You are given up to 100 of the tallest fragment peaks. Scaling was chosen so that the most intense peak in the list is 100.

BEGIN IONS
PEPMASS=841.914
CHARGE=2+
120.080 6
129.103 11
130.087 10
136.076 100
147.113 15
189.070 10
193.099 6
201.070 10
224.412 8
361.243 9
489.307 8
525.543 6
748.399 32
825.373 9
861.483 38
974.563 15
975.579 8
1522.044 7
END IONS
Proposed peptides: {"MGYDNQIIMQQTLK": "99%"}
Modified residues: none; Chemical formula: C72H119N19O23S2; Calculated mass: 1681.8168 Da; Taxon: Sordaria macrospora; Specificity: one end was not made by the enzyme; Order taken from the database: M1-G2, Y3-Q6, M9-Q10, T12-L13
Ion assignments: y1 at 147.113; y3 at 361.243; y4 at 489.307; y6 at 748.399; y7 at 861.483; y8 at 974.563; b2 at 189.070; y1-H2O at 129.103; y1-NH3 at 130.087; Y immonium at 136.076

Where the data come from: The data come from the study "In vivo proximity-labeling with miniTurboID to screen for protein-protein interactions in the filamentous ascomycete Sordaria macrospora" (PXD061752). The sample was taken from Sordaria macrospora. Experimental condition: material: mycelium, biotin affinity-enriched proteins; medium: Biomalt maize medium. Proteins were cut into peptides with trypsin. MS used: Q Exactive HF. Note that fragments of known charge are reported as if singly charged.